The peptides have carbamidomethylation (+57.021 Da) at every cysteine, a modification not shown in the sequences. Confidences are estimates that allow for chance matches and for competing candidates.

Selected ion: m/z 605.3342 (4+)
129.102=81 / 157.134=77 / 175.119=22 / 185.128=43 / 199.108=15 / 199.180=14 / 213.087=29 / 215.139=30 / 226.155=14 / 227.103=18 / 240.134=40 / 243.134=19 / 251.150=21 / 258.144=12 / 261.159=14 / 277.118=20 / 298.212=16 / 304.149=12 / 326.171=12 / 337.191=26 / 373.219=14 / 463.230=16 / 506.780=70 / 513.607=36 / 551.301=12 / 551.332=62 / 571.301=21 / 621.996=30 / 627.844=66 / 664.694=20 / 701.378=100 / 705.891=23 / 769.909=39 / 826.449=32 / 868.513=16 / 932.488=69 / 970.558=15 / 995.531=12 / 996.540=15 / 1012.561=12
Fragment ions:
157.134 a2
175.119 y1
185.128 b2
199.108 int PT
213.087 int PD
215.139 int IE-CO
226.155 int KP
227.103 int EP
240.134 int EK-H2O
243.134 int IE
251.150 int IH
258.144 int EK
261.159 int FL
298.212 b3
326.171 int PDI
337.191 y6(2+)
373.219 y3
463.230 int PDIH
506.780 y9(2+)
513.607 y13(3+)
551.301 y14(3+)
571.301 y10(2+)
621.996 y16(3+)
627.844 y11(2+)
664.694 y17(3+)
701.378 y12(2+)
769.909 y13(2+)
826.449 y14(2+)
932.488 y16(2+)
995.531 y9-NH3
996.540 y17(2+)
1012.561 y9
ID: ALIEKPDIHFLEPLESGRPTR
Confidence: 0.99
Mass error: +0.4 ppm; Matched intensity: 80%; Bonds covered: 13 of 20; Observed mass: 2417.308 Da; Order not shown by the fragments: A1-L2, P6-D7, P13-E15, S16-R18, P19-T20

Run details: Sample source (organism): Homo sapiens. Experimental condition: clinical group: histologically normal; time: adult; material: monocytes; extract: basic reversed-phase peptide fractionation; method: basic reversed-phase fractionation, LTQ Orbitrap Elite; fraction: 21. MS2 fragmentation method: HCD.